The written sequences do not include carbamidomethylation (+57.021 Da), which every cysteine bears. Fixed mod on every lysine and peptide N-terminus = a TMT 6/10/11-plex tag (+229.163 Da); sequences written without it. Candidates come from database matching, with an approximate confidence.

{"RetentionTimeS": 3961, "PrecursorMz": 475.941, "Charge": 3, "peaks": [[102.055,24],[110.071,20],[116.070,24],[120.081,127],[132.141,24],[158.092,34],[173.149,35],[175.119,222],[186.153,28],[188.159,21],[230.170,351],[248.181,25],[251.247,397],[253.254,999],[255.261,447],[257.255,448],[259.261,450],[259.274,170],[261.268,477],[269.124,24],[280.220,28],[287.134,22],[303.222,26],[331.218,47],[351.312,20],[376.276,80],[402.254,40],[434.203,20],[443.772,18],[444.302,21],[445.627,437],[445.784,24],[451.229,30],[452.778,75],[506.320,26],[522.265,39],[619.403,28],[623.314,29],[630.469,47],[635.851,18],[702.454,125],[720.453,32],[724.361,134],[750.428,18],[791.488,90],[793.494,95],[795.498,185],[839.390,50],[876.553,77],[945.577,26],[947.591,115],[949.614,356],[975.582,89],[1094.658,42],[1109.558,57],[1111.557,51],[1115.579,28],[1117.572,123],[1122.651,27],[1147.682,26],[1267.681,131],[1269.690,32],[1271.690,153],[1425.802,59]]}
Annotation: 230.170 is whole tag, 175.119 is y1, 724.361 is y6, 120.081 is immonium F, 702.454 is b2, 947.591 is a5, 975.582 is b5, 452.778 is b4++, 1425.802 is precursor, 839.390 is y7, 1094.658 is a6, 402.254 is b3++, 522.265 is y4, 158.092 is y1-NH3, 451.229 is y3, 623.314 is y5, 1122.651 is b6, 102.055 is immonium E, 287.134 is y2-NH3, 434.203 is y3-NH3, 443.772 is b4-H2O++
Best hit: KDTTAFER
Probability: 90%
Formula: C57[13C]8H106N14[15N]2O19; Matched intensity: 22%; Cleavages seen: 7 of 7; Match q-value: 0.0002; Source protein: 26S proteasome non-ATPase regulatory subunit 8 (MGAL_10B056251, A0A8B6CYZ6); Location: 75-82; Organism: Mytilus galloprovincialis

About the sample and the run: The biological source of the sample is Mytilus galloprovincialis. The proteins had been digested by trypsin. The instrument in this experiment was LTQ Orbitrap Elite.